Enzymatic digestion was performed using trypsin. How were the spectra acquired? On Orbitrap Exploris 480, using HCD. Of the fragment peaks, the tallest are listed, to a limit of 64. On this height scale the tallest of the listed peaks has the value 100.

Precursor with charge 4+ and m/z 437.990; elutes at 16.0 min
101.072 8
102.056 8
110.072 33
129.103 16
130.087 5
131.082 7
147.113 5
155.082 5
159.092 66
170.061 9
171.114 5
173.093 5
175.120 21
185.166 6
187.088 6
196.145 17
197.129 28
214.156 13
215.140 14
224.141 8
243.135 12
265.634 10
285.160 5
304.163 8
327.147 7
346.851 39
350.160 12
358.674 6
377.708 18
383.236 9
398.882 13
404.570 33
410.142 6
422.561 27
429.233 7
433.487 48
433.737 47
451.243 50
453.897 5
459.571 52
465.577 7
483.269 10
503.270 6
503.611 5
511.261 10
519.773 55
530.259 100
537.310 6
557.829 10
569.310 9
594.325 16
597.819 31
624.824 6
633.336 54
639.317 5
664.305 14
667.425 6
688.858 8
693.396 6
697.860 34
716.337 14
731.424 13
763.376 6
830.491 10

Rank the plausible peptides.
- QLLEAGVHFGHQTRR, secure

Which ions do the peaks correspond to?
y8^2 = 519.773 | y11^2 = 633.336 | y7^2 = 451.243 | precursor-H2O^4 = 433.487 | precursor-NH3^4 = 433.737 | y8^3 = 346.851 | y12^2 = 697.860 | Imm-H = 110.072 | y10^2 = 597.819 | y11^3 = 422.561 | y1 = 175.120 | y6^2 = 377.708 | b6-H2O = 594.325 | internal LE-CO = 215.140 | y10^3 = 398.882 | a2 = 214.156 | internal LE = 243.135 | y8-NH3^2 = 511.261 | y9^2 = 569.310 | Imm-E = 102.056 | b2-H2O = 224.141 | a1 = 101.072 | y12-H2O^2 = 688.858 | y12^3 = 465.577 | b5-H2O = 537.310 | b7-H2O = 693.396 | y13^3 = 503.270 | y11-NH3^2 = 624.824